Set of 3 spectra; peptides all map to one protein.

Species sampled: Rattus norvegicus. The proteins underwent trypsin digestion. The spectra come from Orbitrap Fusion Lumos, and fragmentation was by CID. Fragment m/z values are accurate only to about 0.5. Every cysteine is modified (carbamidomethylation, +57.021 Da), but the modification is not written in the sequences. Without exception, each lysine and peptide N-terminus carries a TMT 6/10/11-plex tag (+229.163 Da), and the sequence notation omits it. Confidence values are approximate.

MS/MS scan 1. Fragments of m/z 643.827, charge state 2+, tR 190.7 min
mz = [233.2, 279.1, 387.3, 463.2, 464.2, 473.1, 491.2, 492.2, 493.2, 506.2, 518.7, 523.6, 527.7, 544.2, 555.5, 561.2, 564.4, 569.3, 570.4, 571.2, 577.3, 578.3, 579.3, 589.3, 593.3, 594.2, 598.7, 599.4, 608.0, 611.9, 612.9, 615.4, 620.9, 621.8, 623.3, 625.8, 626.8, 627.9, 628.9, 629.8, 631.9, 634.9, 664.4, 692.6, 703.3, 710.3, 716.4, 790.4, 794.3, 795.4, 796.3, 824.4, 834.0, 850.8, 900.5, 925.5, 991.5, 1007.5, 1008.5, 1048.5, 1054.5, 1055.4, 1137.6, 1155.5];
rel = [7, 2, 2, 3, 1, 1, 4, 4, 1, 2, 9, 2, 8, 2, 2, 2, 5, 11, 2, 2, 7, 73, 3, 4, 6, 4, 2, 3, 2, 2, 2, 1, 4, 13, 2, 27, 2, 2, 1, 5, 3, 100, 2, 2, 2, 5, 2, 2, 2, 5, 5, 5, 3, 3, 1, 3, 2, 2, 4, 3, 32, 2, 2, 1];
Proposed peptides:
1. FSLSCTETL: 99%
What each peak is: 233.2 is y2, 463.2 is y4, 623.3 is y5, 710.3 is y6, 577.3 is b3, 664.4 is b4, 824.4 is b5, 925.5 is b6, 1054.5 is b7, 1155.5 is b8, 634.9 is p-H2O++, 1055.4 is b7 isotope

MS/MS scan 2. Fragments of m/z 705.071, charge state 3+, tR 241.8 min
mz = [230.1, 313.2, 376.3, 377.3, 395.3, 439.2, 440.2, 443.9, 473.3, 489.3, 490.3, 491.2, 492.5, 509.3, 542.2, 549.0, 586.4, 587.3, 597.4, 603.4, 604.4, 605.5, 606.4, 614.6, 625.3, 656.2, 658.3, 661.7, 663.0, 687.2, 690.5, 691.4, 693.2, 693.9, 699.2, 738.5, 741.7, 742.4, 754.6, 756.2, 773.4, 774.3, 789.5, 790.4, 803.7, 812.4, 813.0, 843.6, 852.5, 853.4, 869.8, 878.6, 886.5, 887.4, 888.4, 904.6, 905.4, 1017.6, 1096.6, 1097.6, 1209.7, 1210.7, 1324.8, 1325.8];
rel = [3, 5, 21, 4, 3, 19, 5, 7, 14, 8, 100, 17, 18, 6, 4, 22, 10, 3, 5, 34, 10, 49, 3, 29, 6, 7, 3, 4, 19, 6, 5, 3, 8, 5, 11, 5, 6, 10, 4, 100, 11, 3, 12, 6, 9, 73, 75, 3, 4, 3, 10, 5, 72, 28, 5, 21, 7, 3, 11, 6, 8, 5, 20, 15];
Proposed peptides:
1. AGSNVDLPLLDWLNK: 99%
What each peak is: 376.3 is y1, 490.3 is y2, 603.4 is y3, 789.5 is y4, 395.3 is y4++, 904.6 is y5, 1017.6 is y6, 509.3 is y6++, 614.6 is y8++, 878.6 is y13++, 658.3 is b5, 773.4 is b6, 886.5 is b7, 492.5 is b8++, 1096.6 is b9, 549.0 is b9++, 1209.7 is b10, 605.5 is b10++, 1324.8 is b11, 663.0 is b11++, 756.2 is b12++, 812.4 is b13++, 473.3 is y2-NH3, 586.4 is y3-NH3, 542.2 is b4-NH3, 803.7 is b13-H2O++, 869.8 is b14++ or y13-H2O++, 699.2 is p-H2O+++, 377.3 is y1 isotope, 491.2 is y2 isotope, 587.3 is y3-NH3 isotope, 604.4 is y3 isotope, 774.3 is b6 isotope, 790.4 is y4 isotope, 905.4 is y5 isotope, 1097.6 is b9 isotope, 1325.8 is b11 isotope

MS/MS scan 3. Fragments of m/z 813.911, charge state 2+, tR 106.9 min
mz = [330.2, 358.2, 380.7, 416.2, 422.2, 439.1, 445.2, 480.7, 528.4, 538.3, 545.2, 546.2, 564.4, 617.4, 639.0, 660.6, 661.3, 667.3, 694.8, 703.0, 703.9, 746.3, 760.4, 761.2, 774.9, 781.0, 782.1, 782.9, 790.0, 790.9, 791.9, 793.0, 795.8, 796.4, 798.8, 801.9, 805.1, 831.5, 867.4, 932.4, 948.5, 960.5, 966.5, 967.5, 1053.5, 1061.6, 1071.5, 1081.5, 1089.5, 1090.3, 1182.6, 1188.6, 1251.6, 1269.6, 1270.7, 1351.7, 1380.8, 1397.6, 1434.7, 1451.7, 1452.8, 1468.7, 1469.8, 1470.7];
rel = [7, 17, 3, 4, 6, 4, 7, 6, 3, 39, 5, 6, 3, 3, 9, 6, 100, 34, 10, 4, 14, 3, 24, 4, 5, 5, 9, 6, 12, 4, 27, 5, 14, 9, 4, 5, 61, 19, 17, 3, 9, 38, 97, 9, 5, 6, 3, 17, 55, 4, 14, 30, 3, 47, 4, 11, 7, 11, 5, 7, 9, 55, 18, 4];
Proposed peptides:
1. QSTDVAEEVYTR: 99%
What each peak is: 439.1 is y3, 538.3 is y4, 667.3 is y5, 796.4 is y6, 867.4 is y7, 966.5 is y8, 1081.5 is y9, 1182.6 is y10, 1269.6 is y11, 358.2 is b1, 445.2 is b2, 546.2 is b3, 661.3 is b4, 760.4 is b5, 831.5 is b6, 960.5 is b7, 1089.5 is b8, 1188.6 is b9, 1351.7 is b10, 1452.8 is b11, 422.2 is y3-NH3, 948.5 is y8-H2O, 1251.6 is y11-H2O, 528.4 is b3-H2O, 1071.5 is b8-H2O, 1434.7 is b11-H2O, 330.2 is a1, 932.4 is a7, 805.1 is p-H2O++, 967.5 is y8 isotope, 1270.7 is y11 isotope

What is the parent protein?
Guanine deaminase (Gda, Q9WTT6).

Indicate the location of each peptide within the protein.
AGSNVDLPLLDWLNK (91-105), QSTDVAEEVYTR (115-126), FSLSCTETL (214-222).

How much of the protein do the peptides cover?
8% of the protein: 36 of 454 residues.